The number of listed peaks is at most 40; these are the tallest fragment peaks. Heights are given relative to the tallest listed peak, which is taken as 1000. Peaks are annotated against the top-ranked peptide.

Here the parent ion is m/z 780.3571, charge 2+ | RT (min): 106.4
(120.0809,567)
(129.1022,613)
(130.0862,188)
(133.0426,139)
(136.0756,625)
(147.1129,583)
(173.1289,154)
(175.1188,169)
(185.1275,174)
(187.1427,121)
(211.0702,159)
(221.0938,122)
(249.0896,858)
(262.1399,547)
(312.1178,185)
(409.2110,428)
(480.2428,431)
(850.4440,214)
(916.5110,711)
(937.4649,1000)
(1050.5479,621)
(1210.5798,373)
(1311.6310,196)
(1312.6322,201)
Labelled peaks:
147.1129 y1 +K
262.1399 y2 +D
409.2110 y3 +F
480.2428 y4 +A
937.4649 y8
1050.5479 y9 +I
1210.5798 y10 +C(cam)
1311.6310 y11 +T
249.0896 b2 +M(ox)T
129.1022 y1-H2O
130.0862 y1-NH3
221.0938 a2
120.0809 imm. F
133.0426 imm. C(cam)
1312.6322 y11 isotope
Call: M(ox)TTC(cam)ISLQEAFDK
Probability: 99%
Molecular formula: C65H106N16O24S2; Error: -0.7 ppm; Matched intensity: 73%; Bonds covered: 8 of 12; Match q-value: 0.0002; From protein: WD repeat-containing protein 7 (Wdr7, Q920I9); Position in protein: 373-385; Protein's organism: Mus musculus

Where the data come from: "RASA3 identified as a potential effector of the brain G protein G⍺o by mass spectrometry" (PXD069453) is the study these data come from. Sample origin: Mus musculus. Conditions of this sample: material: whole brain lysate immunoprecipitate; treatment: anti-Gαo IP, GDP; dose: 100 µM nucleotide; extract: gel plug in-gel tryptic digest. Peptides were generated by digestion with trypsin. The data come from Q Exactive Plus.